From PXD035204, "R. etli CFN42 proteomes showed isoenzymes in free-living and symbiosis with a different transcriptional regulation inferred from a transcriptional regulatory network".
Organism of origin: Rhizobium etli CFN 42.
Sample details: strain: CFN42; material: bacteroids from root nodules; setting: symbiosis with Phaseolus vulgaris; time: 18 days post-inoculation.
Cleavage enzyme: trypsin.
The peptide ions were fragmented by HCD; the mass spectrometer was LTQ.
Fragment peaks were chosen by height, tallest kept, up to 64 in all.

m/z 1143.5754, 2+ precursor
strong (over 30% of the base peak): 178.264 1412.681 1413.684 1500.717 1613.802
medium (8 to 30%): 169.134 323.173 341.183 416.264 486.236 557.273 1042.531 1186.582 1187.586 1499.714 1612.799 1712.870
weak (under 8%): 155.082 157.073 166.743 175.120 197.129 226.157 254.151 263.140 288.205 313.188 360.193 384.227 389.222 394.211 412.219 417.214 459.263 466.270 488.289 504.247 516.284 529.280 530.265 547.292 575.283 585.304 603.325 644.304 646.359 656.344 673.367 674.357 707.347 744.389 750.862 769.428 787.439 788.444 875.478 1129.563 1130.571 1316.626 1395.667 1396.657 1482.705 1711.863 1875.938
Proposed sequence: ASGPVYVLSPEGSPNSAAADQLR
Confidence in the match: 99%
Mods: none | Formula: C98H156N28O35 | Explained intensity: 53% | Bonds covered: 12 of 22 | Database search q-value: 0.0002 | Residues whose order the peaks leave open: A1-V5, P10-E11, P14-A17, A18-D20
Interpreted peaks: 155.08 is internal-GP | 169.13 is internal-PV-CO | 175.12 is y_1+ | 197.13 is internal-PV | 254.15 is internal-GPV | 263.14 is internal-VY | 288.21 is y_2+ | 341.18 is internal-SGPV | 360.19 is internal-PVY | 384.23 is a_5+ | 394.21 is b_5-H2O+ | 412.22 is b_5+ | 416.26 is y_3+ | 417.21 is internal-GPVY | 459.26 is internal-PVYV | 547.29 is a_6+ | 557.27 is b_6-H2O+ | 575.28 is b_6+ | 585.30 is y_5-NH3+ | 646.36 is a_7+ | 656.34 is b_7-H2O+ | 673.37 is y_6+ | 674.36 is b_7+ | 769.43 is b_8-H2O+ | 787.44 is b_8+ | 1042.53 is y_10+ | 1129.56 is y_11+ | 1130.57 is y_11+ isotope | 1186.58 is y_12+ | 1187.59 is y_12+ isotope | 1395.67 is y_14-NH3+ | 1412.68 is y_14+ | 1499.71 is y_15+ | 1612.80 is y_16+ | 1613.80 is b_17+ | 1711.86 is y_17+